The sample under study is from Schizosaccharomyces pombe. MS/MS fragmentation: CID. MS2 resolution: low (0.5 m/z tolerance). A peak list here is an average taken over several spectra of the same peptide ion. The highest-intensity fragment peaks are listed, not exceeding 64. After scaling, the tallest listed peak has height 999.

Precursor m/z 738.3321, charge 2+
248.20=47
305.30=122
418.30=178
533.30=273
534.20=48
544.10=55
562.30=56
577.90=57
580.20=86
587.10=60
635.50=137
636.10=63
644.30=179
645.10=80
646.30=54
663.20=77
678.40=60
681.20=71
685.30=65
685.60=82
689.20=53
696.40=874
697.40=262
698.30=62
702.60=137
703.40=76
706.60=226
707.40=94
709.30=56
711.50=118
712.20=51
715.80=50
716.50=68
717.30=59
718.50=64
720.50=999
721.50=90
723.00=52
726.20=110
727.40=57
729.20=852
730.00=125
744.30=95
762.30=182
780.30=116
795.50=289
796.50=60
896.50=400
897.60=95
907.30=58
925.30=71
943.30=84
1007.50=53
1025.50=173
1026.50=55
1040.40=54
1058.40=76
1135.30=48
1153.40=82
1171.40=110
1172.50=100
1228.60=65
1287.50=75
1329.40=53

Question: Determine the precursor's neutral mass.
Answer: The value is 1474.650 Da, the product of (m/z − 1.00728) and 2.

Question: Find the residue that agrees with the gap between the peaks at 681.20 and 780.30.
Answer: Difference 99.10, in line with valine (V) (residue mass 99.07).

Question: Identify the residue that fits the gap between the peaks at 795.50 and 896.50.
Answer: The residue matching the gap of 101.00 is threonine (T), residue mass 101.05.

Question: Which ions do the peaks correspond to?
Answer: y2 at 248.20; y3 at 305.30; y4 at 418.30; y5 at 533.30; y6 at 696.40; y7 at 795.50; y8 at 896.50; y9 at 1025.50; y11 at 1287.50; y11++ at 644.30; b5 at 580.20; b6 at 681.20; b7 at 780.30; b8 at 943.30; b9 at 1058.40; b10 at 1171.40; b11 at 1228.60; y6-H2O at 678.40; y9-H2O at 1007.50; y11-H2O++ at 635.50; b5-H2O at 562.30; b6-H2O at 663.20; b7-H2O at 762.30; b8-H2O at 925.30; b9-H2O at 1040.40; b10-H2O at 1153.40; prec-H2O++ at 729.20; y5 M+1 at 534.20; y6 M+1 at 697.40; y7 M+1 at 796.50; y8 M+1 at 897.60; y9 M+1 at 1026.50

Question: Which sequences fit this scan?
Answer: STDM(ox)ETVYDLGTK
Estimated confidence: 0.99

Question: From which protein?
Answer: RuvB-like helicase 2 (rvb2, O94692), residues 159 to 171.

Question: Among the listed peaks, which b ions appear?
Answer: b5, b6, b7, b8, b9, b10 and b11.

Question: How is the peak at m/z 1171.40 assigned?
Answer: The signal at m/z 1171.40 corresponds to b10, namely the first 10 residues (STDMETVYDL), charge 1+.

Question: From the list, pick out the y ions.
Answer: y2, y3, y4, y5, y6, y7, y8, y9 and y11.